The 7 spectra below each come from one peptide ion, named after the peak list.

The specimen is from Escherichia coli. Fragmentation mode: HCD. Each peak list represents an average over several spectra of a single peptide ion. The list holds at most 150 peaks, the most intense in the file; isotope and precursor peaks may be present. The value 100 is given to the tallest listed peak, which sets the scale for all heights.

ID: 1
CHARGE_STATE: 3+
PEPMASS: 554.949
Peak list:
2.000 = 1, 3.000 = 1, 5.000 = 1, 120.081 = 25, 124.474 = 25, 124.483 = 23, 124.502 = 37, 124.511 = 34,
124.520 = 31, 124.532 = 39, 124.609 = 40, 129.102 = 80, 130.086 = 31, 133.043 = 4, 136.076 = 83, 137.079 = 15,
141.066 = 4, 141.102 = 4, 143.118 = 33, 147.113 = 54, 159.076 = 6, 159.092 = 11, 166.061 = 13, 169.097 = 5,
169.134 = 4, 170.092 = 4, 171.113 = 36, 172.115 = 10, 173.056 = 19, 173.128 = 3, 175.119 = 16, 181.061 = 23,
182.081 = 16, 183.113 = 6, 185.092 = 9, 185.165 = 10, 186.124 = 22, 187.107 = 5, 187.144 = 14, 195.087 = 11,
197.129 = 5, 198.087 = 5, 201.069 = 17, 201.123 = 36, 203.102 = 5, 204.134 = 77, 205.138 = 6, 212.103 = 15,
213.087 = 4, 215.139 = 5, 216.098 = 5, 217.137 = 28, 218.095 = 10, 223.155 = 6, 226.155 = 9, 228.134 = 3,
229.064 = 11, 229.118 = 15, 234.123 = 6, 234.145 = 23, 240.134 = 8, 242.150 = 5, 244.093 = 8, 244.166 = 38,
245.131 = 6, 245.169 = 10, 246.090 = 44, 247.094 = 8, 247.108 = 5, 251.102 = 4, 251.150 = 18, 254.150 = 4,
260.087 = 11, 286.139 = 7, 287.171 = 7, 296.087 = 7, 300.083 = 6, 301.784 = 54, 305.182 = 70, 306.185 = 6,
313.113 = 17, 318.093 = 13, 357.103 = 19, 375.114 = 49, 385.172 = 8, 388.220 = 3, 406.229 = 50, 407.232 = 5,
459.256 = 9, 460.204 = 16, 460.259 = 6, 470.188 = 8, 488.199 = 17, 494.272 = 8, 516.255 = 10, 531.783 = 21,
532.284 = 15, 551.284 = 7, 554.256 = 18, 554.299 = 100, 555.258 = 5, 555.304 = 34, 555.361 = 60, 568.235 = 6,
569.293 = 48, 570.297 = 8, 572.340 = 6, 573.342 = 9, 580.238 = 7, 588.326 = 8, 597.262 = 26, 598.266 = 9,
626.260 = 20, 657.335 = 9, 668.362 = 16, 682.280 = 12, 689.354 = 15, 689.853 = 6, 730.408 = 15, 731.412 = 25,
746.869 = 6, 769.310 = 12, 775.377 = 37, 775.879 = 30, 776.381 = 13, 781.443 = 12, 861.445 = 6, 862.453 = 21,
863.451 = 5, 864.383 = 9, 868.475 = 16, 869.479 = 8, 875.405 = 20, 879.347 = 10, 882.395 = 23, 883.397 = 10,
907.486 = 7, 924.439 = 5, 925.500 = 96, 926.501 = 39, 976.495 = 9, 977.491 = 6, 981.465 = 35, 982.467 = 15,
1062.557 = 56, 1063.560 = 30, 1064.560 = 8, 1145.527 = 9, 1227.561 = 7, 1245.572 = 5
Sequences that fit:
- IGDSDIHGSLVYTTGK | confident
Modified residues: none | Protein: AsmA family protein YhjG (yhjG, P37645)
Fragment assignments:
- 129.102: y1-18
- 130.086: y1-17
- 136.076: immonium Y
- 137.079: immonium Y iso1
- 143.118: a2
- 147.113: y1
- 171.113: b2
- 172.115: b2 iso1
- 186.124: y2-18
- 187.107: y2-17
- 204.134: y2
- 205.138: y2 iso1
- 260.087: internal-GDS
- 286.139: b3
- 287.171: y3-18
- 300.083: internal-DSD-18
- 305.182: y3
- 306.185: y3 iso1
- 318.093: internal-DSD
- 375.114: internal-GDSD
- 388.220: y4-18
- 406.229: y4
- 407.232: y4 iso1
- 460.204: a5
- 470.188: b5-18
- 488.199: b5
- 531.783: y10(2+)
- 532.284: y10(2+) iso1
- 551.284: y5-18
- 569.293: y5
- 570.297: y5 iso1
- 588.326: y11(2+)
- 668.362: y6
- 689.354: y13(2+)
- 689.853: y13(2+) iso1
- 746.869: y14(2+)
- 775.377: y15(2+)
- 775.879: y15(2+) iso1
- 776.381: y15(2+) iso2
- 781.443: y7
- 864.383: b9-18
- 868.475: y8
- 869.479: y8 iso1
- 882.395: b9
- 883.397: b9 iso1
- 907.486: y9-18
- 925.500: y9
- 926.501: y9 iso1
- 1062.557: y10
- 1063.560: y10 iso1
- 1064.560: y10 iso2

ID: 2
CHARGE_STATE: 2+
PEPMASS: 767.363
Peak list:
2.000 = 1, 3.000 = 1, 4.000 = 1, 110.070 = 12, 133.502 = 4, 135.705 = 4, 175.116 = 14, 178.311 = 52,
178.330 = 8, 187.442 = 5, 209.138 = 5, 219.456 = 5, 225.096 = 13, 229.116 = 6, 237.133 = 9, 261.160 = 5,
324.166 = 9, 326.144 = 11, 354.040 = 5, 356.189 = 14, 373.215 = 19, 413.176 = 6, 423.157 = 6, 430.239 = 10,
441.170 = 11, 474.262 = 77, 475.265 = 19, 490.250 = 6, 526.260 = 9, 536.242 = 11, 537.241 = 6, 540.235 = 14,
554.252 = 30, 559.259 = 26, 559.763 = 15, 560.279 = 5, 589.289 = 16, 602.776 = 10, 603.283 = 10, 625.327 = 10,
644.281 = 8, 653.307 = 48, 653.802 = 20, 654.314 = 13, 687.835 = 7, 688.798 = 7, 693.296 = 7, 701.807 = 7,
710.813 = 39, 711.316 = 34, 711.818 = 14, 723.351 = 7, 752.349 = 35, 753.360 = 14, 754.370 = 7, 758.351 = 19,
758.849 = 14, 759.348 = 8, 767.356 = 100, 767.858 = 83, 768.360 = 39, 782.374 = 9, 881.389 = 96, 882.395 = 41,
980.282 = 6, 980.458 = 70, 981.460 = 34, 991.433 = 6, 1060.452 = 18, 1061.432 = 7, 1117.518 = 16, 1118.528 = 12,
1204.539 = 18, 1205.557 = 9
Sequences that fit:
- IN(deam)TSHVEYDTPTR | confident
Modified residues: deamidation on N2
Fragment assignments:
- 110.070: immonium H
- 175.116: y1
- 209.138: internal-HV-28
- 225.096: internal-SH
- 229.116: b2
- 237.133: internal-HV
- 324.166: internal-SHV
- 326.144: internal-TSH
- 356.189: y3-17
- 373.215: y3
- 441.170: internal-N(deam)TSH
- 474.262: y4
- 475.265: y4 iso1
- 526.260: a5
- 536.242: b5-18
- 537.241: b5-18 iso1
- 554.252: b5
- 559.259: y9(2+)
- 559.763: y9(2+) iso1
- 589.289: y5
- 602.776: y10(2+)
- 603.283: y10(2+) iso1
- 701.807: y12-18(2+)
- 710.813: y12(2+)
- 711.316: y12(2+) iso1
- 711.818: y12(2+) iso2
- 752.349: y6
- 753.360: y6 iso1
- 754.370: y6 iso2
- 758.351: precursor-18(2+)
- 758.849: precursor-18(2+) iso1
- 759.348: precursor-18(2+) iso2
- 767.356: precursor(2+)
- 767.858: precursor(2+) iso1
- 768.360: precursor(2+) iso2
- 881.389: y7
- 882.395: y7 iso1
- 980.458: y8
- 981.460: y8 iso1
- 1060.452: b9
- 1117.518: y9
- 1118.528: y9 iso1
- 1204.539: y10
- 1205.557: y10 iso1

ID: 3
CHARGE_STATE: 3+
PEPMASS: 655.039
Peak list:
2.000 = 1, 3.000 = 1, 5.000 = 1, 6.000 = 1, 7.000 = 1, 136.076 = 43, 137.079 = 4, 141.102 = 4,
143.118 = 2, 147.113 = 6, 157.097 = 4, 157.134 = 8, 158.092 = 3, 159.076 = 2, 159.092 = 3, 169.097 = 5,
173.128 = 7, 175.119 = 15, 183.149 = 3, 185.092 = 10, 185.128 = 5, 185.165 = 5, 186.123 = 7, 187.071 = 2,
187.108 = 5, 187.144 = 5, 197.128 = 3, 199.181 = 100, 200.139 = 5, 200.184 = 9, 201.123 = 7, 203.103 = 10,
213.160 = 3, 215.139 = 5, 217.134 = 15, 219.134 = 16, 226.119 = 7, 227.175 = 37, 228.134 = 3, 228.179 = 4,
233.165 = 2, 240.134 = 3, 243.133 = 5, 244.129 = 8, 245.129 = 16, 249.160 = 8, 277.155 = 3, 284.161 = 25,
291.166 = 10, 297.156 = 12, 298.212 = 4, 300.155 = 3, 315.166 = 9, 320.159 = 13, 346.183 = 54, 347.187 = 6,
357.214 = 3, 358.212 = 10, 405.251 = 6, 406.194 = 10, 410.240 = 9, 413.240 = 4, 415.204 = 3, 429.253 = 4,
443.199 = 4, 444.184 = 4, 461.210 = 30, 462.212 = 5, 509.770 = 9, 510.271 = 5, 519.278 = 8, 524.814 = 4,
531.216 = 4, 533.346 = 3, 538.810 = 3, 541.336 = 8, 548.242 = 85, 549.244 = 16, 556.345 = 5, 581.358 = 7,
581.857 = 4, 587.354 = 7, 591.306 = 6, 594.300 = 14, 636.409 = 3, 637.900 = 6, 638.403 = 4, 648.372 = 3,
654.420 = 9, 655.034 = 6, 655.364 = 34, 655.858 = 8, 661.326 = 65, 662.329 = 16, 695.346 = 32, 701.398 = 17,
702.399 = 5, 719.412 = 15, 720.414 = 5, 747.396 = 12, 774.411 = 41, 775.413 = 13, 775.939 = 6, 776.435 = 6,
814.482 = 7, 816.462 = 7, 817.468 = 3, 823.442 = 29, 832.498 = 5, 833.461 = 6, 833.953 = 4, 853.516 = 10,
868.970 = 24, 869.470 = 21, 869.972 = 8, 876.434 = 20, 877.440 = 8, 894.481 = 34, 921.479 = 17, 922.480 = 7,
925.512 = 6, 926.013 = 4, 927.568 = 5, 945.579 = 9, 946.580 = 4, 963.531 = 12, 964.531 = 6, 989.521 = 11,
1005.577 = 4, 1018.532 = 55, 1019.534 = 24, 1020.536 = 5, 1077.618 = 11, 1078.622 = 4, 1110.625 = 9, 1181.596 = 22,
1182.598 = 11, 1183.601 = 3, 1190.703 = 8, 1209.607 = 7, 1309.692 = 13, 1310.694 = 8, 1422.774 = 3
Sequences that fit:
- IIADKIKYPFLLSN(deam)GNR | confident
Modified residues: deamidation on N14 | Protein: Aminopeptidase N (pepN, P04825)
Fragment assignments:
- 136.076: immonium Y
- 137.079: immonium Y iso1
- 157.134: internal-IA-28
- 158.092: y1-17
- 159.076: internal-AD-28
- 173.128: internal-LS-28
- 175.119: y1
- 185.128: internal-IA
- 187.071: internal-AD
- 199.181: a2
- 200.184: a2 iso1
- 201.123: internal-LS
- 217.134: internal-PF-28
- 227.175: b2
- 228.179: b2 iso1
- 244.129: internal-DK
- 245.129: internal-PF
- 298.212: b3
- 300.155: internal-IAD
- 315.166: internal-ADK
- 346.183: y3
- 347.187: y3 iso1
- 357.214: internal-DKI
- 358.212: internal-PFL
- 405.251: internal-IKY
- 413.240: b4
- 443.199: y4-18
- 444.184: y4-17
- 461.210: y4
- 462.212: y4 iso1
- 509.770: y9(2+)
- 510.271: y9(2+) iso1
- 531.216: y5-17
- 533.346: internal-KIKY
- 541.336: b5
- 548.242: y5
- 549.244: y5 iso1
- 591.306: y10(2+)
- 636.409: b6-18
- 655.034: precursor(3+)
- 661.326: y6
- 662.329: y6 iso1
- 774.411: y7
- 775.413: y7 iso1
- 775.939: y13(2+)
- 776.435: y13(2+) iso1
- 868.970: y15(2+)
- 869.470: y15(2+) iso1
- 869.972: y15(2+) iso2
- 921.479: y8
- 922.480: y8 iso1
- 925.512: y16(2+)
- 926.013: y16(2+) iso1
- 927.568: b8-18
- 945.579: b8
- 946.580: b8 iso1
- 1018.532: y9
- 1019.534: y9 iso1
- 1020.536: y9 iso2
- 1181.596: y10
- 1182.598: y10 iso1
- 1183.601: y10 iso2
- 1309.692: y11
- 1310.694: y11 iso1
- 1422.774: y12

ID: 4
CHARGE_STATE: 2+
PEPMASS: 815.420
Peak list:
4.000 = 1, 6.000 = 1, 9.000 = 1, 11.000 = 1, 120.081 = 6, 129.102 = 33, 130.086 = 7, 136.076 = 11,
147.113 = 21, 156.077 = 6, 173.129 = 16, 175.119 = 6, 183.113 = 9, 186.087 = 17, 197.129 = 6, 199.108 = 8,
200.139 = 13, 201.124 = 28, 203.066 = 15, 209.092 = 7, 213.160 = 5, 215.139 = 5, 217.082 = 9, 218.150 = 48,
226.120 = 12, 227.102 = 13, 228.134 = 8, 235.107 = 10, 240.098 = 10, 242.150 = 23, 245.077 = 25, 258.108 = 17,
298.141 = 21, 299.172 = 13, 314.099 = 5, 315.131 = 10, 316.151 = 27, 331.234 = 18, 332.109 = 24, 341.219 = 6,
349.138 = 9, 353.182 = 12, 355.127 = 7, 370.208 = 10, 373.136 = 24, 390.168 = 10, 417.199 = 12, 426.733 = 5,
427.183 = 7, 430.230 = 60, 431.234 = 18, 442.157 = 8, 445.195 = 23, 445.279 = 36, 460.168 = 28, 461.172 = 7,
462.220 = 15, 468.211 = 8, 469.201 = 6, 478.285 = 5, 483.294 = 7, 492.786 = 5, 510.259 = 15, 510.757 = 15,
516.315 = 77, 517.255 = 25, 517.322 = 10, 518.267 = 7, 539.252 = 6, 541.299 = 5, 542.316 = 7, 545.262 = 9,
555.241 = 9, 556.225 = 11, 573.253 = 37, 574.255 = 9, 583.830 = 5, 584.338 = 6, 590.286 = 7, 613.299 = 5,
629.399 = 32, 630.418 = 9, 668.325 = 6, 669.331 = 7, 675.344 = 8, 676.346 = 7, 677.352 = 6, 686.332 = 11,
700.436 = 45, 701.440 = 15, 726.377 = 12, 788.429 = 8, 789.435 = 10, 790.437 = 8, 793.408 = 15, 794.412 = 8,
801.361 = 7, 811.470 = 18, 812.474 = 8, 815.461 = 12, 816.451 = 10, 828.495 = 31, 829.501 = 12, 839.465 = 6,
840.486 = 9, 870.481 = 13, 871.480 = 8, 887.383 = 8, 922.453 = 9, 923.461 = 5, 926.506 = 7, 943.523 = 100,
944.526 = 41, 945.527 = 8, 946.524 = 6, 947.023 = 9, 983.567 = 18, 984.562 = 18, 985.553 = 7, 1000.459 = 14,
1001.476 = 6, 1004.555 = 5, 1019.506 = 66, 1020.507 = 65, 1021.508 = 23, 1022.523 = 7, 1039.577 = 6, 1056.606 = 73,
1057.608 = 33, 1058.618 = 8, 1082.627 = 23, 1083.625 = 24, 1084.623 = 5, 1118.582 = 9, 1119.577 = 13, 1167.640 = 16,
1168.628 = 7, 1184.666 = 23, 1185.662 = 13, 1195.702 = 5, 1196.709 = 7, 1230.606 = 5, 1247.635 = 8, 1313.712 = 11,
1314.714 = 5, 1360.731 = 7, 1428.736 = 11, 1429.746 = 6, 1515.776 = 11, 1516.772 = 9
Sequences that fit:
- ISDEQ(deam)LDQAIANIAK | confident
Modified residues: deamidation on Q5 | Protein: Chaperone SurA (surA, P0ABZ6)
Fragment assignments:
- 129.102: y1-18
- 130.086: y1-17
- 147.113: y1
- 173.129: a2
- 183.113: b2-18
- 200.139: y2-18
- 201.124: b2
- 218.150: y2
- 298.141: b3-18
- 299.172: internal-IAN
- 314.099: internal-SDE-18
- 315.131: internal-DQA
- 316.151: b3
- 331.234: y3
- 332.109: internal-SDE
- 370.208: internal-AIAN
- 417.199: a4
- 427.183: b4-18
- 445.195: b4
- 445.279: y4
- 516.315: y5
- 517.322: y5 iso1
- 556.225: b5-18
- 629.399: y6
- 700.436: y7
- 701.440: y7 iso1
- 811.470: y8-17
- 812.474: y8-17 iso1
- 828.495: y8
- 829.501: y8 iso1
- 943.523: y9
- 944.526: y9 iso1
- 945.527: y9 iso2
- 946.524: y9 iso3
- 1039.577: y10-17
- 1056.606: y10
- 1057.608: y10 iso1
- 1058.618: y10 iso2
- 1167.640: y11-18
- 1168.628: y11-17

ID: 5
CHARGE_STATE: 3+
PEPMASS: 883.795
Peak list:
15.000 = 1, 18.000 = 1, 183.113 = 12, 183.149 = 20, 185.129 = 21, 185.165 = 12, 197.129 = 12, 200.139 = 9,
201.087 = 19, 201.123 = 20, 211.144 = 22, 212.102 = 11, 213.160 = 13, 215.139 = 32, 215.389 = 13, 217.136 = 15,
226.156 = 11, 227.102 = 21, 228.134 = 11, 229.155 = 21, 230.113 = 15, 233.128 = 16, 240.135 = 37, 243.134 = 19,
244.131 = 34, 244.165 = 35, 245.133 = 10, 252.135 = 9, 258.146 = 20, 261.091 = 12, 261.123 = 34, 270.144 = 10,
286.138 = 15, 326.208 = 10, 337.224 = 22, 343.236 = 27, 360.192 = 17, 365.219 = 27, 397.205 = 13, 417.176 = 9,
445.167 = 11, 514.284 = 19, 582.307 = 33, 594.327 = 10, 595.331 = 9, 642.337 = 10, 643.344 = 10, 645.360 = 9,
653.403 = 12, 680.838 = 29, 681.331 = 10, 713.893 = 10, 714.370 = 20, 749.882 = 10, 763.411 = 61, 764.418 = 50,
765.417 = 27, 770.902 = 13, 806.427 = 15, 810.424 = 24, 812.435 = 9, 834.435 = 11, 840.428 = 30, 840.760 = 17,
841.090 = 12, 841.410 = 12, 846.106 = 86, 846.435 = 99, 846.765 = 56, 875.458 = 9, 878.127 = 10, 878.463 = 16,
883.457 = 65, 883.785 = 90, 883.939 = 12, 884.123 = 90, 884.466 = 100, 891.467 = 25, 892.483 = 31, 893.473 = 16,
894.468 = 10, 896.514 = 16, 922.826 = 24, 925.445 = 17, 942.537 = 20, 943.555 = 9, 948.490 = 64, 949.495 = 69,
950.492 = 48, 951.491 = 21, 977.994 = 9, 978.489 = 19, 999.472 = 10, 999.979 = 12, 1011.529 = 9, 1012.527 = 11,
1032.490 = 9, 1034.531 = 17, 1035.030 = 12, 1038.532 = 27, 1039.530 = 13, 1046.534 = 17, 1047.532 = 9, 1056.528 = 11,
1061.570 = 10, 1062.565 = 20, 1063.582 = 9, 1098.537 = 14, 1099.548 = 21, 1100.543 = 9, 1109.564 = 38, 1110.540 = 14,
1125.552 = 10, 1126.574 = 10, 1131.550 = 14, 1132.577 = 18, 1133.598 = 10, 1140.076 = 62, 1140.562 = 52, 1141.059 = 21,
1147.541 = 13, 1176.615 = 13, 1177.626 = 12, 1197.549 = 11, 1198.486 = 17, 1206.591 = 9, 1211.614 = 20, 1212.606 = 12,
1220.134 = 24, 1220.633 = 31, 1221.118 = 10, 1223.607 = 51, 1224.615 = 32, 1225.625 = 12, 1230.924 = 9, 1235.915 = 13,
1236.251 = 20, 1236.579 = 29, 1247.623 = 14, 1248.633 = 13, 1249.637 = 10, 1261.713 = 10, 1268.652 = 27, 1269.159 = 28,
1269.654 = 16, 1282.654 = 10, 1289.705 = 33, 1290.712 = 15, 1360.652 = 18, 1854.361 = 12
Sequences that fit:
- IPGGAAARPFITHHNALDLDMYLR | fairly confident
Modified residues: none | Protein: Lysine--tRNA ligase (lysS, P0A8N3)
Fragment assignments:
- 183.149: a2
- 211.144: b2
- 212.102: internal-PGG
- 397.205: y6-17(2+)
- 582.307: y4
- 645.360: b13(2+)
- 680.838: y11(2+)
- 681.331: y11(2+) iso1
- 713.893: b14(2+)
- 770.902: b15(2+)
- 806.427: b16(2+)
- 810.424: y6
- 846.106: y23(3+)
- 846.435: y23(3+) iso1
- 846.765: y23(3+) iso2
- 878.127: precursor-17(3+)
- 878.463: precursor-17(3+) iso1
- 883.785: precursor(3+)
- 884.123: precursor(3+) iso1
- 884.466: precursor(3+) iso2
- 925.445: y7
- 978.489: y16(2+)
- 1034.531: b20(2+)
- 1035.030: b20(2+) iso1
- 1038.532: y8
- 1039.530: y8 iso1
- 1056.528: y17(2+)
- 1109.564: y9
- 1206.591: y10-17
- 1211.614: y22-17(2+)
- 1220.134: y22(2+)
- 1220.633: y22(2+) iso1
- 1221.118: y22(2+) iso2
- 1223.607: y10
- 1224.615: y10 iso1
- 1225.625: y10 iso2
- 1261.713: a13
- 1268.652: y23(2+)
- 1269.159: y23(2+) iso1
- 1269.654: y23(2+) iso2
- 1289.705: b13
- 1290.712: b13 iso1
- 1360.652: y11

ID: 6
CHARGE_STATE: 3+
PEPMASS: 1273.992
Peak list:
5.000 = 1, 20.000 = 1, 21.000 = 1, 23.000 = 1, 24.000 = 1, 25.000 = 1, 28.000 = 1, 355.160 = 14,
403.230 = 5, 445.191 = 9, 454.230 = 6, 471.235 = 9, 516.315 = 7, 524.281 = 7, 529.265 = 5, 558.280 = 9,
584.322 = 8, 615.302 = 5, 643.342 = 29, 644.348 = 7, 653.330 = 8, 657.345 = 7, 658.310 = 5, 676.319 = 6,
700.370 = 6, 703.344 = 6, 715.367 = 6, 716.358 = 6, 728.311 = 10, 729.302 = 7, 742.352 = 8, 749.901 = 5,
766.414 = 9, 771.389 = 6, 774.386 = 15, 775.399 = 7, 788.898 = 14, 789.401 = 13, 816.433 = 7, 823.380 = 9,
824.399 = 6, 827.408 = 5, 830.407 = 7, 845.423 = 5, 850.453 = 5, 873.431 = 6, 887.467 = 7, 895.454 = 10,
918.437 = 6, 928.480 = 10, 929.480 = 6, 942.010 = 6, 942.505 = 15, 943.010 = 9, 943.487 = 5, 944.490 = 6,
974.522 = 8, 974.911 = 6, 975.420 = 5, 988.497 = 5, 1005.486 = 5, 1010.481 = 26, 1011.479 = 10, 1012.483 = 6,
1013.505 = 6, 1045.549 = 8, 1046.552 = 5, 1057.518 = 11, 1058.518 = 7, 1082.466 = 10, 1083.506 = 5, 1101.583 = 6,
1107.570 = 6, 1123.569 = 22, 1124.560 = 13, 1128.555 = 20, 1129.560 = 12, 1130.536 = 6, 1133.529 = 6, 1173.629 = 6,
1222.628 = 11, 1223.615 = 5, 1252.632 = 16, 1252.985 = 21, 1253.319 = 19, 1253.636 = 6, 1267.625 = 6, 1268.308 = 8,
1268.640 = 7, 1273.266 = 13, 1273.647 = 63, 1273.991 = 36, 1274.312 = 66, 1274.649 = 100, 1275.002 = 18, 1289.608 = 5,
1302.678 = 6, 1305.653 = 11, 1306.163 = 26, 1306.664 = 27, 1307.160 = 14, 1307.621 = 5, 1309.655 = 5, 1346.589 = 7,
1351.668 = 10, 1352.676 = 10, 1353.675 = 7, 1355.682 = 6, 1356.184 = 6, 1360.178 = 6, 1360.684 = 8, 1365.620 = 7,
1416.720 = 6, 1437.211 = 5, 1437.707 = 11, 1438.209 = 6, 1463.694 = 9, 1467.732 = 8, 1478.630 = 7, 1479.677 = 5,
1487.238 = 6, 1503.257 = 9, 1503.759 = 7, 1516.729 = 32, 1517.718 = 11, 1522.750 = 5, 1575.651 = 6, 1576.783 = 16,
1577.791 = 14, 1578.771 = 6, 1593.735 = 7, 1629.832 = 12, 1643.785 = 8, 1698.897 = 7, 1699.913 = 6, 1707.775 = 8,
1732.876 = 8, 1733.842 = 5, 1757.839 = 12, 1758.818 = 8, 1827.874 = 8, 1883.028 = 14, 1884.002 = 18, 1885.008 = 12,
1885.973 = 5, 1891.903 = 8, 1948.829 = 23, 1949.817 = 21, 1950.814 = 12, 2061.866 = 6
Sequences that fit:
- KAM(ox)LQDIATLTGGTVISEEIGMELEKATLEDLGQAK | fairly confident
Modified residues: oxidation on M3 | Protein: Chaperonin GroEL (groEL, P0A6F5)
Fragment assignments:
- 403.230: y4
- 471.235: internal-LEDL
- 516.315: y5
- 643.342: y12-17(2+)
- 700.370: b14-18(2+)
- 703.344: b6
- 742.352: y7-18
- 749.901: b15-18(2+)
- 816.433: b7
- 850.453: b17-17(2+)
- 873.431: y8
- 887.467: b8
- 974.522: y9
- 988.497: b9
- 1045.549: y10
- 1046.552: y10 iso1
- 1101.583: b10
- 1173.629: y11
- 1252.632: y23(2+)
- 1268.308: precursor-17(3+)
- 1268.640: precursor-17(3+) iso1
- 1273.991: precursor(3+)
- 1274.312: precursor(3+) iso1
- 1274.649: precursor(3+) iso2
- 1275.002: precursor(3+) iso3
- 1302.678: y12
- 1309.655: y25(2+)
- 1351.668: y26-17(2+)
- 1360.178: y26(2+)
- 1360.684: y26(2+) iso1
- 1416.720: y27(2+)
- 1629.832: b16
- 1643.785: b31-18(2+)
- 1698.897: b17-18
- 1699.913: b17-18 iso1
- 1732.876: y16
- 1827.874: b18-18

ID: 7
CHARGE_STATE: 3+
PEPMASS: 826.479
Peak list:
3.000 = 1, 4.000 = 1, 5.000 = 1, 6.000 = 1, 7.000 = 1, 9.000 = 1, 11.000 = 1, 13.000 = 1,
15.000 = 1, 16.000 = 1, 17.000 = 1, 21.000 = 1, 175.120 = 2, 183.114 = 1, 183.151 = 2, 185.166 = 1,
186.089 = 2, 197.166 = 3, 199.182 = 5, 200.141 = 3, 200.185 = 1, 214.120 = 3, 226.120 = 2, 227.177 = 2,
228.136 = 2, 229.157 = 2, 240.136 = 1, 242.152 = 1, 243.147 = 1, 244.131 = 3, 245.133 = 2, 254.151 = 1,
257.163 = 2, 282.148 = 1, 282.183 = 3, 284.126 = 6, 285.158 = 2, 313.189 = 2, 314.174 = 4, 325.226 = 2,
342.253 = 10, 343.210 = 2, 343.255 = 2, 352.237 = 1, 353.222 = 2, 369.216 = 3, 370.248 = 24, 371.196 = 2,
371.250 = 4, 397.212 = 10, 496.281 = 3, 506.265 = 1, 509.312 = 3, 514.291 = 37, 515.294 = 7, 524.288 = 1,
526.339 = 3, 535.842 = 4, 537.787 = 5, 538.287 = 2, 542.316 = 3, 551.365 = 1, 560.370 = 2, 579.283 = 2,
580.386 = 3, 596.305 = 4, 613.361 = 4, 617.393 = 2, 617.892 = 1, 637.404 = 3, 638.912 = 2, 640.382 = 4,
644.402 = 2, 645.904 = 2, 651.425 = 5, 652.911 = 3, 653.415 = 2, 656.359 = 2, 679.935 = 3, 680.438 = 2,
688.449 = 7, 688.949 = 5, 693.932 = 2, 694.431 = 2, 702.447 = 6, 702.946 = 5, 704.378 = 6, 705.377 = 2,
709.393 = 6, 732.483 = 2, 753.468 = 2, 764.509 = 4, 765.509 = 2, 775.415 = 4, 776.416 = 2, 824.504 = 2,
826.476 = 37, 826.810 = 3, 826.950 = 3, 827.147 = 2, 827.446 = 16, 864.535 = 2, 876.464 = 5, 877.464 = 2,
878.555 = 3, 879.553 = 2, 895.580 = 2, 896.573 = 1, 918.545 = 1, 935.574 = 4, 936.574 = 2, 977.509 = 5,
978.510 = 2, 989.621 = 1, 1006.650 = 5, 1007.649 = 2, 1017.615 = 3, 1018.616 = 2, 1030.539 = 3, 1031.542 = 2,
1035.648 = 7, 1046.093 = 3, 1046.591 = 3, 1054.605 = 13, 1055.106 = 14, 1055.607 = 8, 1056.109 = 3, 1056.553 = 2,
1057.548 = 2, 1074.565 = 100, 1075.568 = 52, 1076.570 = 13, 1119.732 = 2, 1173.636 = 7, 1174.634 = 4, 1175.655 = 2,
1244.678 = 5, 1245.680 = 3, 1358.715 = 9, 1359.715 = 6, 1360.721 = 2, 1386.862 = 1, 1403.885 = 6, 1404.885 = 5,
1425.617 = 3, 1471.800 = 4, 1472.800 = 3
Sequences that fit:
- KAGIPLALNKLNAVPTTAYPTPAR | confident
Modified residues: none | Protein: dTDP-4-dehydrorhamnose reductase (rfbD, P37760)
Fragment assignments:
- 175.120: y1
- 183.114: b2-17
- 186.089: internal-NA
- 200.141: b2
- 214.120: y4-17(2+)
- 228.136: internal-LN
- 240.136: b3-17
- 242.152: internal-AGI
- 243.147: internal-NK
- 257.163: b3
- 282.183: b6-17(2+)
- 285.158: internal-NAV
- 342.253: a4
- 343.210: y3
- 343.255: a4 iso1
- 352.237: b4-18
- 353.222: b4-17
- 369.216: internal-AVPT
- 370.248: b4
- 371.196: internal-PTTA
- 371.250: b4 iso1
- 509.312: internal-PLALN
- 524.288: y5-17
- 537.787: y10(2+)
- 538.287: y10(2+) iso1
- 551.365: b11-18(2+)
- 560.370: b11(2+)
- 580.386: b6
- 617.393: b12(2+)
- 617.892: b12(2+) iso1
- 637.404: internal-PLALNK
- 644.402: b13-17(2+)
- 651.425: b7
- 652.911: b13(2+)
- 653.415: b13(2+) iso1
- 693.932: b14-17(2+)
- 694.431: b14-17(2+) iso1
- 702.447: b14(2+)
- 702.946: b14(2+) iso1
- 704.378: y6
- 705.377: y6 iso1
- 764.509: b8
- 765.509: b8 iso1
- 775.415: y7
- 776.416: y7 iso1
- 826.476: precursor(3+)
- 826.810: precursor(3+) iso1
- 827.147: precursor(3+) iso2
- 876.464: y8
- 877.464: y8 iso1
- 878.555: b9
- 879.553: b9 iso1
- 977.509: y9
- 978.510: y9 iso1
- 989.621: b10-17
- 1006.650: b10
- 1007.649: b10 iso1
- 1046.093: y20-17(2+)
- 1046.591: y20-17(2+) iso1
- 1054.605: y20(2+)
- 1055.106: y20(2+) iso1
- 1055.607: y20(2+) iso2
- 1056.109: y20(2+) iso3
- 1056.553: y10-18
- 1057.548: y10-18 iso1
- 1074.565: y10
- 1075.568: y10 iso1
- 1076.570: y10 iso2
- 1119.732: b11
- 1173.636: y11
- 1174.634: y11 iso1
- 1175.655: y11 iso2
- 1244.678: y12
- 1245.680: y12 iso1
- 1358.715: y13
- 1359.715: y13 iso1
- 1360.721: y13 iso2
- 1386.862: b14-17
- 1403.885: b14
- 1404.885: b14 iso1
- 1471.800: y14
- 1472.800: y14 iso1